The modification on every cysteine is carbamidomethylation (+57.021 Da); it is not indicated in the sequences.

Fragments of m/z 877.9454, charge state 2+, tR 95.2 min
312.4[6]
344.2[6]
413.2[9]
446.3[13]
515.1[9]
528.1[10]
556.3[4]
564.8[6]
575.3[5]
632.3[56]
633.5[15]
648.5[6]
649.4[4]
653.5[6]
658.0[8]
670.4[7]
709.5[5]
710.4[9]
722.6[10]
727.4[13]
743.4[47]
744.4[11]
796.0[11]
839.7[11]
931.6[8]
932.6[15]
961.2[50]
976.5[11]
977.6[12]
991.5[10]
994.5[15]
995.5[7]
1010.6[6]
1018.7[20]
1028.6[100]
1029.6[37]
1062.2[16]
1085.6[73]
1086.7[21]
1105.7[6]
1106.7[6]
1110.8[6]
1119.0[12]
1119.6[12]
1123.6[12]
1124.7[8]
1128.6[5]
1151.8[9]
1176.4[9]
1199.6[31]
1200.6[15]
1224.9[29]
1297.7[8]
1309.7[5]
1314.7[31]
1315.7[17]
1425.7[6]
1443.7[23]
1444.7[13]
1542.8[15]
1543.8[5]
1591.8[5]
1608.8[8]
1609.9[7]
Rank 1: IVVEDNGPGIEGEDLAK (confident, 99%)
Modifications: none
Explained intensity: 73%
Bond coverage: 12 of 16
Measured neutral mass: 1753.876 Da
Stretches of unproven order: I1-V2, G9-I10, D14-A16
Assignments:
446.3 → y4
575.3 → y5
632.3 → y6
931.6 → y9
1028.6 → y10
515.1 → y10++
1085.6 → y11
1199.6 → y12
1314.7 → y13
658.0 → y13++
1443.7 → y14
722.6 → y14++
1542.8 → y15
312.4 → b3
556.3 → b5
670.4 → b6
727.4 → b7
994.5 → b10
1123.6 → b11
1309.7 → b13
1608.8 → b16
743.4 → y7-H2O
1010.6 → y10-H2O
1297.7 → y13-NH3
1425.7 → y14-H2O
653.5 → b6-NH3
709.5 → b7-H2O
710.4 → b7-NH3
976.5 → b10-H2O
977.6 → b10-NH3
1105.7 → b11-H2O
1106.7 → b11-NH3
1591.8 → b16-NH3
633.5 → y6 iso1
995.5 → b10 iso1
1029.6 → y10 iso1
1086.7 → y11 iso1
1124.7 → b11 iso1
1200.6 → y12 iso1
1315.7 → y13 iso1
1444.7 → y14 iso1
1543.8 → y15 iso1
1609.9 → b16 iso1

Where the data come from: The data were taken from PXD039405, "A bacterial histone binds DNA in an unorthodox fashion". Conditions of this sample: organism: Bdellovibrio bacteriovorus; material: cells; extract: sucrose gradient top fraction (soluble cytosolic proteins); method: LTQ Orbitrap Velos, CID, 120 min stepped gradient. Digested with trypsin. Frag. method: CID. Low-resolution MS/MS; allow 0.5 m/z on fragment masses.